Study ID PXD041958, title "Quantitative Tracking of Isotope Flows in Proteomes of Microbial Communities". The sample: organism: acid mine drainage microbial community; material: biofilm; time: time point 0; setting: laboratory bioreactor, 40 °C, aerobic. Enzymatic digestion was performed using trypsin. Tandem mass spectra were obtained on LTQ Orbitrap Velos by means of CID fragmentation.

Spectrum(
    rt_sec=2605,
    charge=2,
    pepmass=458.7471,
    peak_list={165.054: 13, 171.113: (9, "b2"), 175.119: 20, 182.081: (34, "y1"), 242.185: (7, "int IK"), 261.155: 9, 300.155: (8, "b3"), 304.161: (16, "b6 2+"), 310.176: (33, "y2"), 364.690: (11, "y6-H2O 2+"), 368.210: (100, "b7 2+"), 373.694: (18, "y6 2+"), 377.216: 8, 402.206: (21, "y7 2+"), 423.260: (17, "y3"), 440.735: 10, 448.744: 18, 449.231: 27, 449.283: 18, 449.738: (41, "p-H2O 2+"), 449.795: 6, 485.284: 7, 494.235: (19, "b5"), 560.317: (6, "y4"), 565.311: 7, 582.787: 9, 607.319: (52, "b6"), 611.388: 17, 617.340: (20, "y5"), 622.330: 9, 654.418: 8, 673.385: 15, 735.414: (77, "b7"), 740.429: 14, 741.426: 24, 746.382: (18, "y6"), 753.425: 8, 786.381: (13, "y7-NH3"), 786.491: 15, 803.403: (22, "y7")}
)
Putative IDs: {"LGEGHIKY": "very high"}
Formula: C42H65N11O12; Calculated monoisotopic mass: 915.4814 Da; Explained intensity: 67%; Backbone bonds with an ion: 7 of 7